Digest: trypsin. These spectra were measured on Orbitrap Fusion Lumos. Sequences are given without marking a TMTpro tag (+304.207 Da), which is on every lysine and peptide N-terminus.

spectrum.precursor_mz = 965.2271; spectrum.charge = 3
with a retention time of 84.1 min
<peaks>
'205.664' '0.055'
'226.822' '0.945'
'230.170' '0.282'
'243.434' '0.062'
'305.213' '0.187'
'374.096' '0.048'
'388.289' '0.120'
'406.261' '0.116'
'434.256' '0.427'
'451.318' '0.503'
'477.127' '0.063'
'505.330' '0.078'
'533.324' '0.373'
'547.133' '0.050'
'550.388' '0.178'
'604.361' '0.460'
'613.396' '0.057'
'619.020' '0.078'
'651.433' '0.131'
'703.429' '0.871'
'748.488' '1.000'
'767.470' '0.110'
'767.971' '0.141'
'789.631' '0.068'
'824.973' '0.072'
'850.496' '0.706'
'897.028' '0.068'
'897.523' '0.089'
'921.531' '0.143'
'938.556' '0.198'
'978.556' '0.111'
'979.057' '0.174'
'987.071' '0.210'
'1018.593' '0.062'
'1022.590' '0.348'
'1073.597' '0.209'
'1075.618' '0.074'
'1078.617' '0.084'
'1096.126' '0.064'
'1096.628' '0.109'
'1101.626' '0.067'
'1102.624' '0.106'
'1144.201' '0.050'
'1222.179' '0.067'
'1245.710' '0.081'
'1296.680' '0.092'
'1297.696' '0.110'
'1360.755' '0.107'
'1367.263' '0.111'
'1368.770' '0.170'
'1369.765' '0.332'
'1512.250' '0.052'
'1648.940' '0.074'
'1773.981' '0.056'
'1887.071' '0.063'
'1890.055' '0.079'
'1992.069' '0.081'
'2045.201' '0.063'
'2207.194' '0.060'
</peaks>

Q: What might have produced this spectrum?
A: EVAVFPAGVADKYW(kyn)PTVK (prob. 0.90)

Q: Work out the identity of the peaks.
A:
305.213,tag ion
406.261,a(1)
434.256,b(1)
451.318,y(1)
505.330,a(2)
533.324,b(2)
550.388,y(2)
604.361,b(3)
651.433,y(3)
703.429,b(4)
748.488,y(4)
767.470,y(7)^2+
767.971,y(7)^2+ isotope
824.973,y(8)^2+
850.496,b(5)
897.028,b(12)^2+
897.523,b(12)^2+ isotope
921.531,y(5)-NH3
938.556,y(5)
978.556,b(13)^2+
979.057,b(13)^2+ isotope
1018.593,b(7)
1022.590,y(13)^2+
1073.597,b(14)^2+
1075.618,b(8)
1096.126,y(14)^2+
1096.628,y(14)^2+ isotope
1101.626,y(6)
1222.179,b(17)^2+
1245.710,b(10)
1360.755,b(11)
1648.940,y(8)

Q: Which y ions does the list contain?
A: y1, y2, y3, y4, y5, y6, y7, y8, y13 and y14.

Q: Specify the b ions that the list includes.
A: b1, b2, b3, b4, b5, b7, b8, b10, b11, b12, b13, b14 and b17.